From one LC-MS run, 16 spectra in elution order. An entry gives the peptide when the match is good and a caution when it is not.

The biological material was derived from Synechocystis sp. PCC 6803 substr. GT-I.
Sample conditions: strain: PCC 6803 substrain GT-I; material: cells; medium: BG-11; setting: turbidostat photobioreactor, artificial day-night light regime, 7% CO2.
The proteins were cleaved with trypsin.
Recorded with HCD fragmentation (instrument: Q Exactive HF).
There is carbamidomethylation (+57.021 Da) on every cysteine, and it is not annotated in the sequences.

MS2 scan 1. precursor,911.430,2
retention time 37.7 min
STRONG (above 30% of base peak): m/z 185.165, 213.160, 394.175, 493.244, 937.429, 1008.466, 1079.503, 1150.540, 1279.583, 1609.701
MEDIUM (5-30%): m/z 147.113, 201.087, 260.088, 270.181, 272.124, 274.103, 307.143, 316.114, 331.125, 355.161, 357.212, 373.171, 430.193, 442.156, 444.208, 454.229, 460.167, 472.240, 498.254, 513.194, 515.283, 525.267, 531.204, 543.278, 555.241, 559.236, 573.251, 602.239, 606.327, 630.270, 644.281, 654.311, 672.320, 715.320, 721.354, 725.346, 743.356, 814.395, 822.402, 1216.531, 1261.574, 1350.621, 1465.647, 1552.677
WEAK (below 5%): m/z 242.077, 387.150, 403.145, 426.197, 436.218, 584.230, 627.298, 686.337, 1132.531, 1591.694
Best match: VLGSDAEAAADTDIVSCK
ID confidence: firm, 99%
Other candidates: n/a
Assignments: y(1) = 147.113 | a(2) = 185.165 | internal AE = 201.087 | b(2) = 213.160 | internal GSD-H2O = 242.077 | internal GSD = 260.088 | b(3) = 270.181 | internal AEA = 272.124 | internal SDA = 274.103 | y(2) = 307.143 | internal DAE = 316.114 | internal GSDA = 331.125 | b(4) = 357.212 | internal LGSD = 373.171 | internal DAEA = 387.150 | y(3) = 394.175 | internal SDAE = 403.145 | b(5)-H2O = 454.229 | b(5) = 472.240 | y(4) = 493.244 | a(6) = 515.283 | b(6)-H2O = 525.267 | b(6) = 543.278 | y(5) = 606.327 | b(7)-H2O = 654.311 | b(7) = 672.320 | y(6) = 721.354 | b(8)-H2O = 725.346 | b(8) = 743.356 | b(9) = 814.395 | y(7) = 822.402 | y(8) = 937.429 | y(9) = 1008.466 | y(10) = 1079.503 | y(11)-H2O = 1132.531 | y(11) = 1150.540 | b(13) = 1216.531 | y(12)-H2O = 1261.574 | y(12) = 1279.583 | y(13) = 1350.621 | y(14) = 1465.647 | y(15) = 1552.677 | y(16)-H2O = 1591.694 | y(16) = 1609.701

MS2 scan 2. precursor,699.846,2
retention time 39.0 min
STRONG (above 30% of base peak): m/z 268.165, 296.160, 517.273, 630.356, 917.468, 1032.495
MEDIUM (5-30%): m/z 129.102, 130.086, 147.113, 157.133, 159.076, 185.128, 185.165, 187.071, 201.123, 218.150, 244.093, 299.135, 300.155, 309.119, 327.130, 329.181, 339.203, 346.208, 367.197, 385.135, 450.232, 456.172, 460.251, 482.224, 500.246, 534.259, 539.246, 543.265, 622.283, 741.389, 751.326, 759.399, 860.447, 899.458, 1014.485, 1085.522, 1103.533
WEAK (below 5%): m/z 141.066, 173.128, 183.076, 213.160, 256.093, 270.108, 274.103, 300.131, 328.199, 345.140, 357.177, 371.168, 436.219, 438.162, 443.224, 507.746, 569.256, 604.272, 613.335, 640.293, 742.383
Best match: [-17.0265]-QAIADGTELGNQAK
ID confidence: firm, 99%
Other candidates: n/a
Assignments: y(1)-H2O = 129.102 | y(1)-NH3 = 130.086 | internal GT-H2O = 141.066 | y(1) = 147.113 | internal AI-CO = 157.133 | internal GT = 159.076 | b(2) = 183.076 | internal AI = 185.128 | internal AD = 187.071 | y(2)-NH3 = 201.123 | y(2) = 218.150 | internal ADG = 244.093 | internal DGT-H2O = 256.093 | a(3) = 268.165 | internal DGT = 274.103 | b(3) = 296.160 | internal GNQ = 300.131 | internal IAD = 300.155 | y(3)-H2O = 328.199 | y(3)-NH3 = 329.181 | a(4) = 339.203 | internal ADGT = 345.140 | y(3) = 346.208 | internal IADG = 357.177 | b(4) = 367.197 | internal GNQA = 371.168 | y(4)-NH3 = 443.224 | y(9)-H2O++ = 450.232 | y(4) = 460.251 | b(5) = 482.224 | y(5)-NH3 = 500.246 | y(10)-H2O++ = 507.746 | y(5) = 517.273 | b(6) = 539.246 | y(11)-H2O++ = 543.265 | y(6)-NH3 = 613.335 | b(7)-H2O = 622.283 | y(6) = 630.356 | b(7) = 640.293 | y(7)-H2O = 741.389 | b(8)-H2O = 751.326 | y(7) = 759.399 | y(8) = 860.447 | y(9)-H2O = 899.458 | y(9) = 917.468 | y(10)-H2O = 1014.485 | y(10) = 1032.495 | y(11)-H2O = 1085.522 | y(11) = 1103.533

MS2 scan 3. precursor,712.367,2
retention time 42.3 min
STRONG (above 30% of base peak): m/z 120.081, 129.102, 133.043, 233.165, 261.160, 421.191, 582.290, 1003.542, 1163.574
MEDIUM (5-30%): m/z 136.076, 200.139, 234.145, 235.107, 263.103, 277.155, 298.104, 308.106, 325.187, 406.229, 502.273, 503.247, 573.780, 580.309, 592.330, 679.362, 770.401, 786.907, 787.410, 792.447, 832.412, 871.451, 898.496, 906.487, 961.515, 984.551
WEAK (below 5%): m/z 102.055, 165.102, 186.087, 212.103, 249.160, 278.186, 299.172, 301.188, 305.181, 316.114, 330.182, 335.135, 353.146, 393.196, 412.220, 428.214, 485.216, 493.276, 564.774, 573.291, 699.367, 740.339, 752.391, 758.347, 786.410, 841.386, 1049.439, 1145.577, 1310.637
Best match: LFCPNLSSVTAKS
ID confidence: firm, 99%
Other candidates: n/a
Assignments: imm. F = 120.081 | imm. C(cam) = 133.043 | internal AK = 200.139 | internal PN = 212.103 | a(2) = 233.165 | y(2) = 234.145 | b(2) = 261.160 | internal TAK = 301.188 | y(3) = 305.181 | internal FC = 308.106 | internal PNL = 325.187 | a(3) = 393.196 | y(4) = 406.229 | internal PNLS = 412.220 | b(3) = 421.191 | internal CPNL = 485.216 | y(10)++ = 502.273 | y(11)-H2O++ = 573.291 | y(11)-NH3++ = 573.780 | y(11)++ = 582.290 | y(6) = 592.330 | y(7) = 679.362 | y(8) = 792.447 | y(9) = 906.487 | y(10) = 1003.542 | y(11) = 1163.574 | y(12) = 1310.637

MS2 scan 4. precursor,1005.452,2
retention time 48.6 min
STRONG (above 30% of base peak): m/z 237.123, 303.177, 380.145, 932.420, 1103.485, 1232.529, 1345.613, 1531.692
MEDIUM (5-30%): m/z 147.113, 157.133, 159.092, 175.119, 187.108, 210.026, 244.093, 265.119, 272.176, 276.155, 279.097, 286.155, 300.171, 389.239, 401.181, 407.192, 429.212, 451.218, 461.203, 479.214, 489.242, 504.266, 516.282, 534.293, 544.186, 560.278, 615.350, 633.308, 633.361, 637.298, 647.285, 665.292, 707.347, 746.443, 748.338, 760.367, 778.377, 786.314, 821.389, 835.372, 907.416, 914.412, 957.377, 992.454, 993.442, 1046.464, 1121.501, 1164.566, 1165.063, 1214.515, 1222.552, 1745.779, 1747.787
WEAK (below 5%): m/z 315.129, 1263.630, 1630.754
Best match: TYDVWLEGNPSDEDLEK
ID confidence: firm, 99%
Other candidates: n/a
Assignments: y(1) = 147.113 | imm. W = 159.092 | a(2) = 237.123 | b(2) = 265.119 | internal WL-CO = 272.176 | y(2) = 276.155 | internal YD = 279.097 | internal VW = 286.155 | internal WL = 300.171 | b(3) = 380.145 | y(3) = 389.239 | internal DVW = 401.181 | internal WLE = 429.212 | a(4) = 451.218 | b(4)-H2O = 461.203 | b(4) = 479.214 | y(4) = 504.266 | internal PSDED = 544.186 | y(5) = 633.308 | a(5) = 637.298 | b(5)-H2O = 647.285 | b(5) = 665.292 | y(6) = 748.338 | b(6)-H2O = 760.367 | b(6) = 778.377 | y(7) = 835.372 | b(7) = 907.416 | y(8)-H2O = 914.412 | y(8) = 932.420 | y(9) = 1046.464 | y(10) = 1103.485 | y(11)-H2O = 1214.515 | y(11) = 1232.529 | y(12) = 1345.613 | y(13) = 1531.692 | y(14) = 1630.754 | y(15) = 1745.779

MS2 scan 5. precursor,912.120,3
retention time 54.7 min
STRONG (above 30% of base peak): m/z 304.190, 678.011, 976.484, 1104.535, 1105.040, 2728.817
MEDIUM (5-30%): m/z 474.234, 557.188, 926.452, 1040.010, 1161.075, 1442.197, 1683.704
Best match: AGGDLLEQVELFDEYRGQSVPAGQR
ID confidence: tentative, 60%
Other candidates: something unlisted - tentative, 40%
Assignments: y(16)++ = 926.452 | y(18)++ = 1040.010 | y(19)++ = 1104.535 | y(20)++ = 1161.075

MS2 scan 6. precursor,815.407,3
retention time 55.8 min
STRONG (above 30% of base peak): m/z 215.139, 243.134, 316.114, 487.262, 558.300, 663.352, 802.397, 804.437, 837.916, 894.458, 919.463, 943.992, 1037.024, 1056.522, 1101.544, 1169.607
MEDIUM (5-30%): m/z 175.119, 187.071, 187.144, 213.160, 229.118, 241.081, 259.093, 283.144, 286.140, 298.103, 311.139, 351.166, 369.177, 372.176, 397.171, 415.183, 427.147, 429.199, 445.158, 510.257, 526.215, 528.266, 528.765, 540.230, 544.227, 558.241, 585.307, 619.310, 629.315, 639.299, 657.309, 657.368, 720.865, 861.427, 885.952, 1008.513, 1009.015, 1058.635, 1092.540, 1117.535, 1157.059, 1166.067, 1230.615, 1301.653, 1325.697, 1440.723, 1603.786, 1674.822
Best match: IEEGEVLAYDGVLHDFVAPQSR
ID confidence: firm, 99%
Other candidates: n/a
Assignments: y(1) = 175.119 | internal EG = 187.071 | internal VL = 213.160 | a(2) = 215.139 | internal EV = 229.118 | internal EE-H2O = 241.081 | b(2) = 243.134 | internal EE = 259.093 | internal GEV = 286.140 | internal EEG-H2O = 298.103 | internal EEG = 316.114 | b(3) = 372.176 | internal EGEV = 415.183 | b(4) = 429.199 | internal EEGE = 445.158 | y(4) = 487.262 | y(9)++ = 528.765 | b(5)-H2O = 540.230 | b(5) = 558.241 | y(5) = 558.300 | y(10)++ = 585.307 | a(6) = 629.315 | b(6)-H2O = 639.299 | b(6) = 657.309 | y(6) = 657.368 | y(12)++ = 663.352 | y(13)++ = 720.865 | y(14)++ = 802.397 | y(7) = 804.437 | y(15)++ = 837.916 | y(16)-NH3++ = 885.952 | y(16)++ = 894.458 | y(8) = 919.463 | y(17)++ = 943.992 | y(18)++ = 1008.513 | y(18)++ isotope = 1009.015 | y(19)++ = 1037.024 | y(9) = 1056.522 | y(20)-H2O++ = 1092.540 | y(20)++ = 1101.544 | y(21)-H2O++ = 1157.059 | y(21)++ = 1166.067 | y(10) = 1169.607 | y(12) = 1325.697 | y(13) = 1440.723 | y(14) = 1603.786 | y(15) = 1674.822

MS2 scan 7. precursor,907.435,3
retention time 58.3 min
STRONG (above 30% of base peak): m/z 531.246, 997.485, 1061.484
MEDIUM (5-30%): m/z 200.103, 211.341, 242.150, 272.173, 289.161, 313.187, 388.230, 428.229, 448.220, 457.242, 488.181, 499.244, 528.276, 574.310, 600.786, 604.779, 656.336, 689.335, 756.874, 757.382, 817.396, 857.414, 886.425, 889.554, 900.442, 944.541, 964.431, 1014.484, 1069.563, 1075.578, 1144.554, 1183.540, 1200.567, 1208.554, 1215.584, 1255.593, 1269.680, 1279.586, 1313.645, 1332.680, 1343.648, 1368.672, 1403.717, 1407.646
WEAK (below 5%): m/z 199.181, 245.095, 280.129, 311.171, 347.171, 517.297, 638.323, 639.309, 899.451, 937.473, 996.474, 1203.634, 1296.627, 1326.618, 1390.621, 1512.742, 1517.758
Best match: LSQQAQTEQWLQAFPM[+15.9949]QDWVGGR
ID confidence: firm, 99%
Other candidates: n/a
Assignments: internal QA = 200.103 | internal LQ = 242.150 | internal PM[+15.9949] = 245.095 | y(3) = 289.161 | b(3)-H2O = 311.171 | internal LQA = 313.187 | internal QAF = 347.171 | y(4) = 388.230 | internal QWL = 428.229 | b(4) = 457.242 | internal PM[+15.9949]QD = 488.181 | y(9)-CH4SO++ = 499.244 | b(5) = 528.276 | y(9)++ = 531.246 | y(5) = 574.310 | y(10)++ = 604.779 | b(6)-H2O = 638.323 | b(6)-NH3 = 639.309 | b(6) = 656.336 | y(6) = 689.335 | b(7) = 757.382 | y(7) = 817.396 | b(8) = 886.425 | y(8) = 964.431 | b(9)-H2O = 996.474 | y(9)-CH4SO = 997.485 | b(9) = 1014.484 | y(9) = 1061.484 | y(10)-CH4SO = 1144.554 | b(10)-NH3 = 1183.540 | b(10) = 1200.567 | y(10) = 1208.554 | y(11)-CH4SO = 1215.584 | y(11) = 1279.586 | b(11)-NH3 = 1296.627 | b(11) = 1313.645 | y(12)-CH4SO = 1343.648 | y(12)-NH3 = 1390.621 | y(12) = 1407.646 | b(13) = 1512.742

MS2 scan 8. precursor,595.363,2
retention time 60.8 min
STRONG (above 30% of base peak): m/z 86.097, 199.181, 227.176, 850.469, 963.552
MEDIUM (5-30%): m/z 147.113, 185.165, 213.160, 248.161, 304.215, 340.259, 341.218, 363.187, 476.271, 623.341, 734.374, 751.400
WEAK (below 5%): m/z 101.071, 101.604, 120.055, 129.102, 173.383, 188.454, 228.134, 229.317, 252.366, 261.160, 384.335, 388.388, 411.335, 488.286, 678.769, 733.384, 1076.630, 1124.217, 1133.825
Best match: LLLVQFLDTK
ID confidence: firm, 99%
Other candidates: n/a
Assignments: imm. L/I = 86.097 | imm. Q = 101.071 | y(1)-H2O = 129.102 | y(1) = 147.113 | internal LV-CO = 185.165 | a(2) = 199.181 | internal LV = 213.160 | b(2) = 227.176 | internal VQ = 228.134 | y(2) = 248.161 | internal FL = 261.160 | b(3) = 340.259 | internal LVQ = 341.218 | y(3) = 363.187 | y(4) = 476.271 | internal LVQF = 488.286 | y(5) = 623.341 | y(6)-H2O = 733.384 | y(6)-NH3 = 734.374 | y(6) = 751.400 | y(7) = 850.469 | y(8) = 963.552 | y(9) = 1076.630

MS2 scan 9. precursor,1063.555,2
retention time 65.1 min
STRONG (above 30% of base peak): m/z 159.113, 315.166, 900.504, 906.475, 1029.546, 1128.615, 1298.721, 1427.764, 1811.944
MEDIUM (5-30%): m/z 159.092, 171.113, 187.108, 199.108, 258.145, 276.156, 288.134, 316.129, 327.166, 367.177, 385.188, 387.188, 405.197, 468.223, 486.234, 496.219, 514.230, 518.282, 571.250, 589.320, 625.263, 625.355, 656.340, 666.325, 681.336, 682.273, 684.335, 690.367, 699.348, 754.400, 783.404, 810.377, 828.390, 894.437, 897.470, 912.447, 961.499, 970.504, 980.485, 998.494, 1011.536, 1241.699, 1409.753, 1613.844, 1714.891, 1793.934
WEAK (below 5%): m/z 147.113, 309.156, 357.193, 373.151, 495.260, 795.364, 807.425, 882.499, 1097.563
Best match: SVQPTWEGLVEPLTALEEK
ID confidence: firm, 99%
Other candidates: n/a
Assignments: y(1) = 147.113 | imm. W = 159.092 | a(2) = 159.113 | internal GL = 171.113 | b(2) = 187.108 | internal PT = 199.108 | y(2)-H2O = 258.145 | y(2) = 276.156 | internal TW = 288.134 | internal QPT-H2O = 309.156 | b(3) = 315.166 | internal WE = 316.129 | internal QPT = 327.166 | internal PTW-H2O = 367.177 | internal WEG = 373.151 | internal PTW = 385.188 | y(3)-H2O = 387.188 | y(3) = 405.197 | internal WEGL = 486.234 | b(5)-H2O = 495.260 | internal PTWE = 514.230 | y(4) = 518.282 | internal PTWEG = 571.250 | y(5) = 589.320 | internal PLTALE = 625.355 | b(6)-H2O = 681.336 | internal PTWEGL = 684.335 | y(6) = 690.367 | b(6) = 699.348 | y(14)++ = 807.425 | b(7)-H2O = 810.377 | b(7) = 828.390 | y(8)-H2O = 882.499 | y(16)-H2O++ = 897.470 | y(8) = 900.504 | y(16)++ = 906.475 | y(17)-H2O++ = 961.499 | y(17)++ = 970.504 | b(9)-H2O = 980.485 | b(9) = 998.494 | y(9)-H2O = 1011.536 | y(9) = 1029.546 | b(10) = 1097.563 | y(10) = 1128.615 | y(11) = 1241.699 | y(12) = 1298.721 | y(13)-H2O = 1409.753 | y(13) = 1427.764 | y(14) = 1613.844 | y(15) = 1714.891 | y(16)-H2O = 1793.934 | y(16) = 1811.944

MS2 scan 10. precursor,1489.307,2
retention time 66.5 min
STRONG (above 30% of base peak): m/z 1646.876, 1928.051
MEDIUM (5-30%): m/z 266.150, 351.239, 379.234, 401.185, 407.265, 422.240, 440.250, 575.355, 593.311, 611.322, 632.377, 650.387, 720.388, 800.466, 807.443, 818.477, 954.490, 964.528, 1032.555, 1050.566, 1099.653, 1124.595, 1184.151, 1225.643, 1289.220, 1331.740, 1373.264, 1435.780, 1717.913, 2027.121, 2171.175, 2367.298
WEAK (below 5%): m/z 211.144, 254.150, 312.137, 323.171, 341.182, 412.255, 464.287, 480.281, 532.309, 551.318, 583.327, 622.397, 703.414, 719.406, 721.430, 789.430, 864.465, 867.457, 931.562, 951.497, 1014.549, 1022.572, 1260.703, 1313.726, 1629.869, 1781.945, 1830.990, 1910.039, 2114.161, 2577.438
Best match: MTPAPLPVGSVPLAPNPITGLSFSTGGSAIK
ID confidence: firm, 99%
Other candidates: n/a
Assignments: internal PL = 211.144 | internal PVG = 254.150 | internal PAP = 266.150 | b(3)-H2O = 312.137 | internal PVGS = 341.182 | internal PAPL = 379.234 | b(4) = 401.185 | internal PLPV = 407.265 | internal PNPI = 422.240 | internal PVGSV = 440.250 | internal PLPVG = 464.287 | y(6) = 532.309 | internal PLPVGS = 551.318 | internal PAPLPV = 575.355 | a(6) = 583.327 | b(6)-H2O = 593.311 | b(6) = 611.322 | y(8) = 720.388 | b(8)-H2O = 789.430 | b(8) = 807.443 | b(9) = 864.465 | y(9) = 867.457 | b(10) = 951.497 | y(10) = 954.490 | y(20)++ = 964.528 | a(11) = 1022.572 | b(11)-H2O = 1032.555 | b(11) = 1050.566 | y(12) = 1124.595 | y(25)++ = 1184.151 | y(13) = 1225.643 | b(13) = 1260.703 | y(27)++ = 1289.220 | b(14)-H2O = 1313.726 | b(14) = 1331.740 | y(29)++ = 1373.264 | y(15) = 1435.780 | y(17) = 1646.876 | y(18) = 1717.913 | y(19) = 1830.990 | y(20)-H2O = 1910.039 | y(20) = 1928.051 | y(21) = 2027.121 | y(22) = 2114.161 | y(23) = 2171.175 | y(25) = 2367.298 | y(27) = 2577.438

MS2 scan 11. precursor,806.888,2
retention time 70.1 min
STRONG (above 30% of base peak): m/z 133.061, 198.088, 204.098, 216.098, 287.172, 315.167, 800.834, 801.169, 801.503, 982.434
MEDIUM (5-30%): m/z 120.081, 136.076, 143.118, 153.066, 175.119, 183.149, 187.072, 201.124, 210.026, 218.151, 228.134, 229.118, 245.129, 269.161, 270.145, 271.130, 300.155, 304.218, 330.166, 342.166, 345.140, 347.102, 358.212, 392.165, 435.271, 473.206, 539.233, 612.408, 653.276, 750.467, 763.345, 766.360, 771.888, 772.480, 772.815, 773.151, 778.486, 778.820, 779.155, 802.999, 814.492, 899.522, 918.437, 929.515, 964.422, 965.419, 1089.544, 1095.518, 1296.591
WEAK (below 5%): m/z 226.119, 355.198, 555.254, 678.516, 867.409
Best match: GSAVPFM[+15.9949]FNLTDLAN
ID confidence: good, 90%
Other candidates: n/a
Assignments: imm. F = 120.081 | y(1) = 133.061 | y(2)-NH3 = 187.072 | b(3)-H2O = 198.088 | y(2) = 204.098 | b(3) = 216.098 | a(4) = 287.172 | y(3)-NH3 = 300.155 | b(4) = 315.167 | internal LTD = 330.166 | internal SAVP = 355.198 | internal PFM[+15.9949] = 392.165 | internal PFM[+15.9949]F = 539.233 | internal PFM[+15.9949]FN = 653.276 | internal PFM[+15.9949]FNL = 766.360 | b(12) = 1296.591

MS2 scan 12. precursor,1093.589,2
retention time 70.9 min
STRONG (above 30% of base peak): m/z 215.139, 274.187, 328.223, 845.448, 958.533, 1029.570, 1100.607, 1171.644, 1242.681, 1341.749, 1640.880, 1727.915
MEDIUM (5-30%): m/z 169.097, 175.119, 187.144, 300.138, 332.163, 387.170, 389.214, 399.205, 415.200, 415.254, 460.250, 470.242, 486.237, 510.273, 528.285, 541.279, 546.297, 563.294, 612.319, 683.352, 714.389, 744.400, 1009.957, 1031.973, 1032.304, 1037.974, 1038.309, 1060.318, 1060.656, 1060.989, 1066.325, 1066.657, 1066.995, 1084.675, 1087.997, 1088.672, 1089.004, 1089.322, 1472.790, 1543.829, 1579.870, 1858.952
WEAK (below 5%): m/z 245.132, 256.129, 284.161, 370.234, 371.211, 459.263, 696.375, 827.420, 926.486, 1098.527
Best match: TLLMSPAMVAAAAITGQVADVR
ID confidence: firm, 99%
Other candidates: n/a
Assignments: internal PA = 169.097 | y(1) = 175.119 | a(2) = 187.144 | b(2) = 215.139 | internal LM = 245.132 | internal SPA = 256.129 | y(2) = 274.187 | internal PAM = 300.138 | b(3) = 328.223 | internal LMS = 332.163 | internal MSPA = 387.170 | y(3) = 389.214 | internal PAMV = 399.205 | b(4) = 459.263 | y(4) = 460.250 | internal PAMVA = 470.242 | b(5)-H2O = 528.285 | internal PAMVAA = 541.279 | b(5) = 546.297 | b(7)-H2O = 696.375 | b(7) = 714.389 | y(7) = 744.400 | b(8)-H2O = 827.420 | y(8) = 845.448 | b(9)-H2O = 926.486 | y(9) = 958.533 | y(10) = 1029.570 | y(11) = 1100.607 | y(12) = 1171.644 | y(13) = 1242.681 | y(15) = 1472.790 | y(16) = 1543.829 | y(17) = 1640.880 | y(18) = 1727.915 | y(19) = 1858.952

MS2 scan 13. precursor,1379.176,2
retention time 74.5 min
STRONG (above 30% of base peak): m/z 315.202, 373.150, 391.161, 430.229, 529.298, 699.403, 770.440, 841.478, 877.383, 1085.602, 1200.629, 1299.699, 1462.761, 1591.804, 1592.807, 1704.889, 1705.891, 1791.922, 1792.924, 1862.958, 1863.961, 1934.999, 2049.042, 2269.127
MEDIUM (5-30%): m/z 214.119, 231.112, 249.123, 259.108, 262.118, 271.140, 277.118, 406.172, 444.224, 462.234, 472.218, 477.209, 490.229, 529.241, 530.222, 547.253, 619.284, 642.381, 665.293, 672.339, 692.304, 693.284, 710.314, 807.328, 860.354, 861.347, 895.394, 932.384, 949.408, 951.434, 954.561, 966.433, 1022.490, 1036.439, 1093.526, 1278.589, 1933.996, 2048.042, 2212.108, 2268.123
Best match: EFNVGYNAASLEYVDMLAAGIVDPAK
ID confidence: firm, 99%
Other candidates: n/a
Assignments: internal NV = 214.119 | a(2) = 249.123 | b(2)-H2O = 259.108 | internal FN = 262.118 | internal NVG = 271.140 | b(2) = 277.118 | y(3) = 315.202 | b(3)-H2O = 373.150 | b(3) = 391.161 | internal GYNA = 406.172 | y(4) = 430.229 | a(4) = 462.234 | b(4)-H2O = 472.218 | b(4) = 490.229 | b(5)-H2O = 529.241 | y(5) = 529.298 | b(5)-NH3 = 530.222 | b(5) = 547.253 | y(6) = 642.381 | b(6)-H2O = 692.304 | b(6)-NH3 = 693.284 | y(7) = 699.403 | b(6) = 710.314 | y(8) = 770.440 | b(7)-NH3 = 807.328 | y(9) = 841.478 | b(8)-H2O = 877.383 | b(8) = 895.394 | b(9)-NH3 = 949.408 | y(10) = 954.561 | b(9) = 966.433 | b(10)-NH3 = 1036.439 | y(11) = 1085.602 | y(12) = 1200.629 | y(13) = 1299.699 | y(14) = 1462.761 | y(15) = 1591.804 | y(15) isotope = 1592.807 | y(16) = 1704.889 | y(16) isotope = 1705.891 | y(17) = 1791.922 | y(17) isotope = 1792.924 | y(18) = 1862.958 | y(18) isotope = 1863.961 | y(19) = 1933.996 | y(19) isotope = 1934.999 | y(20) = 2048.042 | y(20) isotope = 2049.042 | y(22) = 2268.123 | y(22) isotope = 2269.127

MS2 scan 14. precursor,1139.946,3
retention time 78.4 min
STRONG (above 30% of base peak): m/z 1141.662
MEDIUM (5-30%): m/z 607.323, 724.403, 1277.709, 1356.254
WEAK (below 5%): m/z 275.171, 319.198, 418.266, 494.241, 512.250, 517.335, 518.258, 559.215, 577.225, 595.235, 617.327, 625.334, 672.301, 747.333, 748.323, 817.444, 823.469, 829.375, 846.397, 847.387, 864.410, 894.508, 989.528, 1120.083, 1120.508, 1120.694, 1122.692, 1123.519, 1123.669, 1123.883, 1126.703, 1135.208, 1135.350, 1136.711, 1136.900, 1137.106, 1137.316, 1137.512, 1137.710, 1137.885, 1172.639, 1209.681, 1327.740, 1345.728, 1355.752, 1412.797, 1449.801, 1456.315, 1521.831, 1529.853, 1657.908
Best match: ETYNSLGVPISSTVQAIQAIKEVTASLVGADAGK
ID confidence: good, 90%
Other candidates: n/a
Assignments: y(3) = 275.171 | y(6) = 518.258 | b(5)-H2O = 577.225 | b(5) = 595.235 | y(7) = 617.327 | b(7)-H2O = 747.333 | y(9) = 817.444 | b(8)-H2O = 846.397 | b(8)-NH3 = 847.387 | b(8) = 864.410 | y(11) = 989.528 | y(24)++ = 1172.639 | y(26)++ = 1277.709 | y(14) = 1345.728 | y(28)++ = 1355.752 | y(28)++ isotope = 1356.254 | y(16) = 1529.853 | y(17) = 1657.908

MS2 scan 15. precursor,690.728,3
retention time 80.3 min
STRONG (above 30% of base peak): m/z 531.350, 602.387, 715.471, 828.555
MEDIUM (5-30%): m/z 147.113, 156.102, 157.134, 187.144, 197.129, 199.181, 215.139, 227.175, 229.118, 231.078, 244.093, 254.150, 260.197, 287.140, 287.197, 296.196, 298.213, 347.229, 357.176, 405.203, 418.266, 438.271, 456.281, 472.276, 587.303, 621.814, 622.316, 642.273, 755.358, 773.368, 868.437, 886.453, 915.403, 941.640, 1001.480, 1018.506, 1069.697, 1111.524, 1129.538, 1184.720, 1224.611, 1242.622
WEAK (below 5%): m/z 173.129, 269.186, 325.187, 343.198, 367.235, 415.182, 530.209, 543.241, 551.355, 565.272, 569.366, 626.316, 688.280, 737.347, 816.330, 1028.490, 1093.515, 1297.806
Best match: ITVGTDGEIDQLLLAIASLK
ID confidence: firm, 99%
Other candidates: n/a
Assignments: y(1) = 147.113 | a(2) = 187.144 | b(2)-H2O = 197.129 | internal LL-CO = 199.181 | b(2) = 215.139 | internal LL = 227.175 | internal ID = 229.118 | internal DQ = 244.093 | y(2) = 260.197 | b(3)-H2O = 296.196 | internal LLA = 298.213 | internal AIAS = 343.198 | y(3) = 347.229 | internal IDQ = 357.176 | internal DGEI = 415.182 | y(4) = 418.266 | b(5) = 472.276 | y(5) = 531.350 | b(6) = 587.303 | y(6) = 602.387 | b(7)-H2O = 626.316 | y(7) = 715.471 | b(8)-H2O = 755.358 | b(8) = 773.368 | y(8) = 828.555 | b(9)-H2O = 868.437 | b(9) = 886.453 | y(9) = 941.640 | b(10) = 1001.480 | y(10) = 1069.697 | b(11)-H2O = 1111.524 | b(11) = 1129.538 | y(11) = 1184.720 | b(12)-H2O = 1224.611 | b(12) = 1242.622 | y(12) = 1297.806

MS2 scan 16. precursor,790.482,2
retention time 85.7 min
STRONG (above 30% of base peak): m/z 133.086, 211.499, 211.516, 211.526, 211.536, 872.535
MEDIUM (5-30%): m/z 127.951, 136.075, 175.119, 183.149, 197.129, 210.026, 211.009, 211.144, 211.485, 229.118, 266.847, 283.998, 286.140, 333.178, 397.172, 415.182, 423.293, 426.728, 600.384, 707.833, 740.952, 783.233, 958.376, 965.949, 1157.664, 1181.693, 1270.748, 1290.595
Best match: VPILGDLPVIGALFR
ID confidence: good, 90%
Other candidates: n/a
Assignments: y(1) = 175.119 | b(2) = 197.129 | b(4) = 423.293 | y(14)++ = 740.952 | y(8) = 872.535 | y(11) = 1157.664 | y(12) = 1270.748